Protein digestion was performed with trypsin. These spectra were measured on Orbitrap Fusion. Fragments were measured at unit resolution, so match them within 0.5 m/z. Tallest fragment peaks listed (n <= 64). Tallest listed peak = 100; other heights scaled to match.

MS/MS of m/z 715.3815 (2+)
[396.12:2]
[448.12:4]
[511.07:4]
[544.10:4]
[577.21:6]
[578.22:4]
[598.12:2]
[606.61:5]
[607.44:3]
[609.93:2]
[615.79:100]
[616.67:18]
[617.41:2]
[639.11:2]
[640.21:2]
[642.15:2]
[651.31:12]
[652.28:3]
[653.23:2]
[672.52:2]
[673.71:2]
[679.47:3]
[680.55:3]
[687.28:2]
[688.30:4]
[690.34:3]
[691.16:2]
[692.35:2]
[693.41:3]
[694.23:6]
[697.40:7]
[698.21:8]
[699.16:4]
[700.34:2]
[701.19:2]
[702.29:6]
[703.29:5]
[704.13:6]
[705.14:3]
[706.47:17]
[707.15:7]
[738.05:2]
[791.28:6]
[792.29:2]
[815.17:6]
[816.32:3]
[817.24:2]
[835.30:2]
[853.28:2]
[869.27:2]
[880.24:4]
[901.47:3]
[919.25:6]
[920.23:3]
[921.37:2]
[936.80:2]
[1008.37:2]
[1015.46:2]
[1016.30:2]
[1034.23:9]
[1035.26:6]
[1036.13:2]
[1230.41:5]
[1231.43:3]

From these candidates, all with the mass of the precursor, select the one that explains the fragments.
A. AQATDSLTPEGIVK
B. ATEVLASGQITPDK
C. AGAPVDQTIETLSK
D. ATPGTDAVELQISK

C. The counts of b and y ions that match are 5 for A, 3 for B, 14 for C and 2 for D.

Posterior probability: 0.99
What each peak is:
m/z 448.12: y4
m/z 577.21: y5 +E
m/z 690.34: y6 +I
m/z 791.28: y7 +T
m/z 1034.23: y9 +DQ
m/z 1230.41: y11 +PV
m/z 615.79: y11^2
m/z 651.31: y12^2 +A
m/z 396.12: b5
m/z 511.07: b6 +D
m/z 639.11: b7 +Q
m/z 853.28: b9 +TI
m/z 835.30: b9-H2O
m/z 706.47: precursor-H2O^2
m/z 792.29: y7 isotope
m/z 1035.26: y9 isotope
m/z 1231.43: y11 isotope